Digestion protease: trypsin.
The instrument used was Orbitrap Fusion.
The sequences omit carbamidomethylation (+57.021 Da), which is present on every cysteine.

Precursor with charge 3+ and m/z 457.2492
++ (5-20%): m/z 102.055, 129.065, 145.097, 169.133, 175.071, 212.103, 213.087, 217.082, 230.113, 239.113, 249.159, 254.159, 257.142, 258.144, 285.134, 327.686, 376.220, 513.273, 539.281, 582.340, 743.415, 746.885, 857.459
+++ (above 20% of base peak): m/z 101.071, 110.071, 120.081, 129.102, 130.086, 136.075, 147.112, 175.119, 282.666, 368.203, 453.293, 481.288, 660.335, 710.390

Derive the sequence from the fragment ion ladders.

At charge 3+, a precursor m/z of 457.2492 gives a neutral mass of 1368.726 Da.

Reading the y ions from the C-terminus, with water plus a proton (19.018) as the start:
y1 147.112: +128.094 = K
y3 376.220: +229.108 = possibly Q + T (order not shown)
y4 513.273: +137.053 = H
y5 660.335: +147.062 = F
Spacing between the final y ion and MH+: 709.40 = a stretch of undetermined residues

We read the b series from the N-terminus, starting from a proton (1.007):
b2 254.159: +253.152 = possibly P + R (order not shown)
b3 368.203: +114.044 = N
b4 481.288: +113.085 = L/I
b5 582.340: +101.052 = T
b6 710.390: +128.050 = Q
b7 857.459: +147.069 = F

These singly charged ions give only part of the sequence: <gap 253.152>NLTQFH<gap 229.108>K. I and L are not distinguished.

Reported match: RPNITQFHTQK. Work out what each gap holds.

253.152: RP, 253.154 by calculation
229.108: TQ, 229.106 by calculation
Total: 1368.726 Da calculated, 1368.726 Da from the precursor.

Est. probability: 99%
Fragment annotation: y1+ 147.112; y3+ 376.220; y4+ 513.273; y4++ 257.142; y5+ 660.335; b2+ 254.159; b3+ 368.203; b4+ 481.288; b5+ 582.340; b6+ 710.390; b7+ 857.459; y1-H2O+ 129.102; y1-NH3+ 130.086; y2-NH3+ 258.144; b5-H2O++ 282.666; b9-H2O++ 539.281; a4+ 453.293; PN internal 212.103; TQ internal 230.113; HT internal 239.113; FH internal 285.134; imm Q 101.071; imm H 110.071; imm F 120.081